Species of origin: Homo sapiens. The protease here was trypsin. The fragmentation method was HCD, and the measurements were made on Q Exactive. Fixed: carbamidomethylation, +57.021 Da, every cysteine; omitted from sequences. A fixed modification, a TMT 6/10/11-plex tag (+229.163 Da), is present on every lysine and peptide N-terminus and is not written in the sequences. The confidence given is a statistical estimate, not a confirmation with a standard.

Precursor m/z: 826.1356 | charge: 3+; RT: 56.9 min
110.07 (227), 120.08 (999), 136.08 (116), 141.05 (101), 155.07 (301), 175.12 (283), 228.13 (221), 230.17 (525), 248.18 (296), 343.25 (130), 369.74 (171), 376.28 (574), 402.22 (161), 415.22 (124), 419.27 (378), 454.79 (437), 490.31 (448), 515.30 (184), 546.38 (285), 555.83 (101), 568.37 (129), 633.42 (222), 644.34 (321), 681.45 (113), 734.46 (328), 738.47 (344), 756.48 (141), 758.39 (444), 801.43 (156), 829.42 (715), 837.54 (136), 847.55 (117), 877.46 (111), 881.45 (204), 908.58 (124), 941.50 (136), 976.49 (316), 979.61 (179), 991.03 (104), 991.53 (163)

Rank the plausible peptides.
* APVAIGVAAMSTAEMLTSGLK | 99%

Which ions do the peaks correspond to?
internal GVA 228.13; tag ion 230.17; y1 376.28; y3 546.38; b4 568.37; y4 633.42; b5 681.45; y5 734.46; b6 738.47; b7 837.54; y6 847.55; b8 908.58; b9 979.61

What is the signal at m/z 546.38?
Peak m/z 546.38 -> y3: the last 3 residues (GLK), charge 1+.